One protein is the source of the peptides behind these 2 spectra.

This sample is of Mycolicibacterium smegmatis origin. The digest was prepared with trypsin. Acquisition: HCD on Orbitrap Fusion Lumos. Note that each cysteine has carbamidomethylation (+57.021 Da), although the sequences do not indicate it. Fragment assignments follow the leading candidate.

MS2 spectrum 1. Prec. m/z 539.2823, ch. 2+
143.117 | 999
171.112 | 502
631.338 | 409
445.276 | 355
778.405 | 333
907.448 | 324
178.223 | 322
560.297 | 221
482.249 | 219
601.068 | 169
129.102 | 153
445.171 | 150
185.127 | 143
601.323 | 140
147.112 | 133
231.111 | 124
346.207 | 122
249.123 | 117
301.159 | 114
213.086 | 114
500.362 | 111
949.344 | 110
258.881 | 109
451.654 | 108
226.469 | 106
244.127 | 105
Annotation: 147.112 (y1 +K) | 346.207 (y3 +AQ) | 445.276 (y4 +V) | 560.297 (y5 +D) | 631.338 (y6 +A) | 778.405 (y7 +F) | 907.448 (y8 +E) | 171.112 (b2 +GL) | 129.102 (y1-H2O) | 143.117 (a2)
Likeliest peptide: GLEFADVAQK - almost certain, 99%

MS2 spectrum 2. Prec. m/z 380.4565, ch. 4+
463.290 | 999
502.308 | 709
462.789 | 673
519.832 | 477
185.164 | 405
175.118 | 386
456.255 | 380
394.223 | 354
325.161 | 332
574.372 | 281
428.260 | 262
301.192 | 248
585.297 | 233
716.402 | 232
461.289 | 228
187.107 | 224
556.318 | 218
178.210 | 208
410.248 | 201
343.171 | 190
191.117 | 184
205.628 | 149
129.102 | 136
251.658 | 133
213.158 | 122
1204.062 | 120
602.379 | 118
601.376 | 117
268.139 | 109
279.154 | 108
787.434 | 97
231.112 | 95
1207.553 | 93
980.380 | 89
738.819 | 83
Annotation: 175.118 (y1 +R) | 502.308 (y4 +AQK) | 251.658 (y4++) | 601.376 (y5 +V) | 301.192 (y5++) | 716.402 (y6 +D) | 787.434 (y7 +A) | 394.223 (y7++) | 343.171 (b3 +ERG) | 456.255 (b4 +L) | 585.297 (b5 +E) | 268.139 (b2-H2O) | 325.161 (b3-H2O) | 428.260 (a4)
Likeliest peptide: ERGLEFADVAQKR - almost certain, 99%

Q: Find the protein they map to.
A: DoxX (MSMEI_3172, I7FDP6).

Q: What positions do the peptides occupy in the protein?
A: ERGLEFADVAQKR (228-240), GLEFADVAQK (230-239).

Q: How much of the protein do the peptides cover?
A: 13/291 residues (4%).